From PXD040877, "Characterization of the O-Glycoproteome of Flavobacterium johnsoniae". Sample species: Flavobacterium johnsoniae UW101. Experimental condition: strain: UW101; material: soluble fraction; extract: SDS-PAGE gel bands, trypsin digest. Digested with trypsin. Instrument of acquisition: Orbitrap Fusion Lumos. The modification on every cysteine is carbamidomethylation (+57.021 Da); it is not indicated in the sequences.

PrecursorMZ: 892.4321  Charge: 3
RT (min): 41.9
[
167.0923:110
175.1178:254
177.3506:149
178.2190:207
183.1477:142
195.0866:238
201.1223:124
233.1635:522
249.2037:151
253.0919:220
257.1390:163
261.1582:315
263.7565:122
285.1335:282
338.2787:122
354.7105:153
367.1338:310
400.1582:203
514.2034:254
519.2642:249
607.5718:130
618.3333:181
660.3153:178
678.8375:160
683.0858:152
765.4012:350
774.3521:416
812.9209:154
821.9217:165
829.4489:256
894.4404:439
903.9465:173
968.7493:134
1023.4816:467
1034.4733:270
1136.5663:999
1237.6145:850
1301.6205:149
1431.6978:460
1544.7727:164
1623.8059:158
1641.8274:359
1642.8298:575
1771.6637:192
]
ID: IFFHDNPYPLGHTLEEFVWSAR
Assignment confidence: almost certain, 99%
Mods: none; Calculated monoisotopic mass: 2674.2969 Da; Precursor error: -8.4 ppm; Matched intensity: 79%; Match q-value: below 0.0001; Observed mass: 2674.274 Da
Identified fragments: 167.0923 int. GH-28 | 175.1178 y1 | 195.0866 int. GH | 233.1635 a2 | 253.0919 int. HD | 257.1390 int. FH-28 | 261.1582 b2 | 285.1335 int. FH | 367.1338 int. HDN | 400.1582 int. FHD | 514.2034 int. FHDN | 519.2642 y4 | 618.3333 y5 | 660.3153 b5 | 678.8375 y11-18(2+) | 765.4012 y6 | 774.3521 b6 | 894.4404 y7 | 1023.4816 y8 | 1034.4733 b8 | 1136.5663 y9 | 1237.6145 y10 | 1301.6205 b11 | 1431.6978 y12 | 1544.7727 y13 | 1623.8059 y14-18 | 1641.8274 y14 | 1642.8298 y14 iso1